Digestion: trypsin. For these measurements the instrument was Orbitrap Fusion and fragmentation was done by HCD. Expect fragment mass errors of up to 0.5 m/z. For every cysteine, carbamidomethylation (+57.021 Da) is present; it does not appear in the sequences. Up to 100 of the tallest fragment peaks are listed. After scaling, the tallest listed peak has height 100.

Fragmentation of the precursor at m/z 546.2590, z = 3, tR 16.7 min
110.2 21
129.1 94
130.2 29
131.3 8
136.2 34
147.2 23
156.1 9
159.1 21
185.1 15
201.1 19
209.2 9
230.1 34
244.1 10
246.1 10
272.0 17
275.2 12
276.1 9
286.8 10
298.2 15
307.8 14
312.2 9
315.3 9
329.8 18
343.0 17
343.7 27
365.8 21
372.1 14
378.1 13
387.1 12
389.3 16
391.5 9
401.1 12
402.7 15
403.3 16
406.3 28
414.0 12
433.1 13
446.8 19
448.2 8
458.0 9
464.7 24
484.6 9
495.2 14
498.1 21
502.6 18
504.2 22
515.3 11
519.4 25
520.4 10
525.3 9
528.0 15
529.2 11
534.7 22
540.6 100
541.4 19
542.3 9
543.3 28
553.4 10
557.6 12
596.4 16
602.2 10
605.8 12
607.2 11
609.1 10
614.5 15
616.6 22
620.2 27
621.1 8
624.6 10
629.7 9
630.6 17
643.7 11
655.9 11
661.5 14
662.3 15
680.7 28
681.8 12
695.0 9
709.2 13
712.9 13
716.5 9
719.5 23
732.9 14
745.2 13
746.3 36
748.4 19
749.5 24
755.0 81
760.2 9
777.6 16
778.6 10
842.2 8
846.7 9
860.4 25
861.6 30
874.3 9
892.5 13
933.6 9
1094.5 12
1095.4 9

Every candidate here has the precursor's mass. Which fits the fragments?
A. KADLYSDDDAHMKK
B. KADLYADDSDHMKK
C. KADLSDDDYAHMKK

Candidate C: KADLSDDDYAHMKK.

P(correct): 99%
Interpreted peaks: {"110.2": "immonium H", "129.1": "y1-H2O", "136.2": "immonium Y", "147.2": "y1", "275.2": "y2", "315.3": "b3", "389.3": "y3-NH3 or y6++", "406.3": "y3", "446.8": "y7++", "515.3": "b5", "540.6": "precursor-H2O+++", "543.3": "y4", "596.4": "y5-H2O or y10-H2O++", "614.5": "y5", "616.6": "b11++", "719.5": "y12++", "746.3": "b13++", "755.0": "y13++", "777.6": "y6", "778.6": "y6 isotope", "860.4": "b8", "892.5": "y7", "1094.5": "b10", "1095.4": "b10 isotope"}